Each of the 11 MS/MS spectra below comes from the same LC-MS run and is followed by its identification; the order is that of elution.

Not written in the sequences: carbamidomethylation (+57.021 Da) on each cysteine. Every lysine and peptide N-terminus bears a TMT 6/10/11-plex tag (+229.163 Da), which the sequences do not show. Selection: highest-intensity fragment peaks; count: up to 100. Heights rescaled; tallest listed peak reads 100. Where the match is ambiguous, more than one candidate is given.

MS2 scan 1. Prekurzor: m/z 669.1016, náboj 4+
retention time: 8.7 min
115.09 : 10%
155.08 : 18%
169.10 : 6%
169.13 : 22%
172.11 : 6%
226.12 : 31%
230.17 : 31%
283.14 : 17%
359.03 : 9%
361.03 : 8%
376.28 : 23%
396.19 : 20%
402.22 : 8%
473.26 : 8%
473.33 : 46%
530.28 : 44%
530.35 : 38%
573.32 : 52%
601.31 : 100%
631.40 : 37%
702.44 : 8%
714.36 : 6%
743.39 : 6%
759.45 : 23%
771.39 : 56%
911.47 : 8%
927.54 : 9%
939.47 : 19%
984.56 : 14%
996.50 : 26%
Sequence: GDAGAP(+15.99)GPAGPVGASGPQGPAGATGPK
Confidence: 0.90
Identified fragments:
- 376.28: y1+
- 473.33: y2+
- 530.35: y3+
- 631.40: y4+
- 702.44: y5+
- 759.45: y6+
- 927.54: y8+
- 984.56: y9+
- 402.22: b2+
- 473.26: b3+
- 530.28: b4+
- 601.31: b5+
- 714.36: b6+
- 771.39: b7+
- 939.47: b9+
- 996.50: b10+
- 573.32: a5+
- 743.39: a7+
- 911.47: a9+
- 155.08: int GP
- 169.10: int PA
- 226.12: int PQ
- 283.14: int GPQ
- 396.19: int P(+15.99)GPAG
- 230.17: whole tag

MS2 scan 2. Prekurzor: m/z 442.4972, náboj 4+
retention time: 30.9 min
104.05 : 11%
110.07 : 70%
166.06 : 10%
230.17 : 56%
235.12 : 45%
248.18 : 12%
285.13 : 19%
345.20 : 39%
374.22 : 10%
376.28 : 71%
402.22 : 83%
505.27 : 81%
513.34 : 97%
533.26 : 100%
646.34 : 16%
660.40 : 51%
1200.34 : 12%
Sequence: N(+0.98)GMILNPHFHK
Confidence: 0.99
Identified fragments:
- 376.28: y1+
- 513.34: y2+
- 660.40: y3+
- 345.20: b1+
- 402.22: b2+
- 533.26: b3+
- 646.34: b4+
- 374.22: a2+
- 505.27: a3+
- 235.12: int PH
- 285.13: int HF
- 104.05: M immonium
- 110.07: H immonium
- 230.17: whole tag

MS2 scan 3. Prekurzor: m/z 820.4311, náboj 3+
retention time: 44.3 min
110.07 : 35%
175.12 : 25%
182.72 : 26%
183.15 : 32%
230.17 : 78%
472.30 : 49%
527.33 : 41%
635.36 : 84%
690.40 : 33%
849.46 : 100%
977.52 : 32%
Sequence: IEYVDAGTPITNQHYIAAPR with an M+1 precursor
Confidence: 0.85
Identified fragments:
- 175.12: y1+
- 527.33: y5+
- 690.40: y6+
- 472.30: b2+
- 635.36: b3+
- 849.46: b5+
- 977.52: b7+
- 110.07: H immonium
- 230.17: whole tag

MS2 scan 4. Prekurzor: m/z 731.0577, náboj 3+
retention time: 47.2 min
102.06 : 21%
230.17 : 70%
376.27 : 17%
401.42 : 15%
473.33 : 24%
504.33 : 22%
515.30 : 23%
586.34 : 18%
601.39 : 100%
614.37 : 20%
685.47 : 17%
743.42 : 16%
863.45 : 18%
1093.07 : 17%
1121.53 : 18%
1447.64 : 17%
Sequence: NLEYNEEAVADIPGAK
Confidence: 0.90
Identified fragments:
- 376.27: y1+
- 504.33: y3+
- 601.39: y4+
- 586.34: b3+
- 863.45: b5+
- 1121.53: b7+
- 102.06: E immonium
- 230.17: whole tag

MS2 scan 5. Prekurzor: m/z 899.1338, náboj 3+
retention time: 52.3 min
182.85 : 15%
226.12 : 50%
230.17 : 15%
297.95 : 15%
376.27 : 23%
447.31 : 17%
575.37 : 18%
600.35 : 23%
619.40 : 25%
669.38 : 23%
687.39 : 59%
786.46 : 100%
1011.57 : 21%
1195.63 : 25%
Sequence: EAGISVPAGMVASTPDEAYTAAK with an M+1 precursor
Confidence: 0.90
Identified fragments:
- 376.27: y1+
- 447.31: y2+
- 619.40: y4+
- 600.35: b4+
- 687.39: b5+
- 786.46: b6+
- 1011.57: b9+
- 669.38: b5-H2O+
- 226.12: int PAG
- 230.17: whole tag

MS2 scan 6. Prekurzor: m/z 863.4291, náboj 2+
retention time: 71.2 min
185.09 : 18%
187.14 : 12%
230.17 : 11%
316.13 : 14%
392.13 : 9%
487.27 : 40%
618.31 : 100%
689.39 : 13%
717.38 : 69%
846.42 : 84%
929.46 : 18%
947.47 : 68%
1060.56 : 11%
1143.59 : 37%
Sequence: AGEMVETLTVGGTTM
Confidence: 0.90
Identified fragments:
- 487.27: b3+
- 618.31: b4+
- 717.38: b5+
- 846.42: b6+
- 947.47: b7+
- 1060.56: b8+
- 929.46: b7-H2O+
- 1143.59: b9-H2O+
- 689.39: a5+
- 230.17: whole tag

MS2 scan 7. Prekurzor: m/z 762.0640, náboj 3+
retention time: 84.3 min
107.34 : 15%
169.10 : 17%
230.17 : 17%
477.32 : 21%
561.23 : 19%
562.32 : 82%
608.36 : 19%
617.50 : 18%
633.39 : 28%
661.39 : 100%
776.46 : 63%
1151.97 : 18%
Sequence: GFQVPNSFDMGVPAMTK
Confidence: 0.90
Identified fragments:
- 477.32: y2+
- 608.36: y3+
- 776.46: y5+
- 562.32: b3+
- 661.39: b4+
- 633.39: a4+
- 169.10: int PA
- 561.23: int PNSFD
- 230.17: whole tag

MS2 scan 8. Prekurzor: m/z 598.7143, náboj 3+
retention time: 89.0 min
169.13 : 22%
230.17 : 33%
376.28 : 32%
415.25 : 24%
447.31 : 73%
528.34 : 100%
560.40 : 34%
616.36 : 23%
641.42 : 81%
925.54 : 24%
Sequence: NALLPEGIPVLAK with an M+1 precursor
Confidence: 0.99
Identified fragments:
- 376.28: y1+
- 447.31: y2+
- 560.40: y3+
- 415.25: b2+
- 528.34: b3+
- 641.42: b4+
- 230.17: whole tag

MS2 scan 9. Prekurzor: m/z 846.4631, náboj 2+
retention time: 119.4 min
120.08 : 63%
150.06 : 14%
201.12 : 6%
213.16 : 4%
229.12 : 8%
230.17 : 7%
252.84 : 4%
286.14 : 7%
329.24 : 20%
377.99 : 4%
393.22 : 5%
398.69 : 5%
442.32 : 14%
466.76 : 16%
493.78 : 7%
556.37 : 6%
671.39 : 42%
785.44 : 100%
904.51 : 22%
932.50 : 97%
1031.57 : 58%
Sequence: VINDNFVIVEGLM
Confidence: 0.99
Identified fragments:
- 150.06: y1+
- 329.24: b1+
- 442.32: b2+
- 556.37: b3+
- 671.39: b4+
- 785.44: b5+
- 932.50: b6+
- 1031.57: b7+
- 904.51: a6+
- 201.12: int VE-CO
- 213.16: int VI
- 229.12: int VE
- 286.14: int VEG
- 120.08: F immonium
- 230.17: whole tag

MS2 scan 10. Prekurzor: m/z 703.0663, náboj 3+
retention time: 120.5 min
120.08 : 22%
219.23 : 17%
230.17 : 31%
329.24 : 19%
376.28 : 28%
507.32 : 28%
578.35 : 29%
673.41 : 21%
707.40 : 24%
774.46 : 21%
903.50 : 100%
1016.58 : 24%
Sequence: VASSVTELIQAAEAMK with an M+1 precursor
Confidence: 0.99
Identified fragments:
- 376.28: y1+
- 507.32: y2+
- 578.35: y3+
- 707.40: y4+
- 329.24: b1+
- 673.41: b5+
- 774.46: b6+
- 903.50: b7+
- 1016.58: b8+
- 230.17: whole tag

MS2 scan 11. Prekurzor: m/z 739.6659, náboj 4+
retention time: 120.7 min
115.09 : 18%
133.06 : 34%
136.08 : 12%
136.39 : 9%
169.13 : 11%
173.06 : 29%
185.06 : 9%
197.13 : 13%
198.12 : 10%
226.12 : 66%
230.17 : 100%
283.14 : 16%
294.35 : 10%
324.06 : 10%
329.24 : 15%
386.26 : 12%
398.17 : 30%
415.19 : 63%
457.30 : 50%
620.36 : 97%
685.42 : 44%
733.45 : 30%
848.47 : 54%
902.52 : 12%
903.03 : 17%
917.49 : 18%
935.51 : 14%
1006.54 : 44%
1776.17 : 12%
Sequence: VGAYLDSAINNVKPVLDTVLPQGN
Confidence: 0.90
Identified fragments:
- 133.06: y1+
- 415.19: y4+
- 329.24: b1+
- 386.26: b2+
- 457.30: b3+
- 620.36: b4+
- 733.45: b5+
- 848.47: b6+
- 935.51: b7+
- 1006.54: b8+
- 902.52: b13++
- 173.06: y2-NH3+
- 398.17: y4-NH3+
- 917.49: b7-H2O+
- 169.13: int PV-CO
- 197.13: int PV
- 198.12: int PQ-CO
- 226.12: int PQ
- 283.14: int PQG
- 685.42: int NNVK
- 136.08: Y immonium
- 230.17: whole tag
- 903.03: b13++ 13C

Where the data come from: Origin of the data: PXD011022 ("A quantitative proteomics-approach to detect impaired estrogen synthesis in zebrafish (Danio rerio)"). Origin (species): Danio rerio. Zebrafish were exposed for 21 days to the aromatase inhibitor fadrozole at 0, 0.1, 1 and 10 µg/L in a fish short-term reproduction assay to link aromatase inhibition with reproductive effects. Liver and gonad proteomes of each sex were quantified by TMT-6plex, with the dose groups and replicates pooled into one multiplexed run per tissue. Recorded for this sample: material: liver; time: 21 days exposure. Digestion enzyme: trypsin. Acquisition instrument: Q Exactive.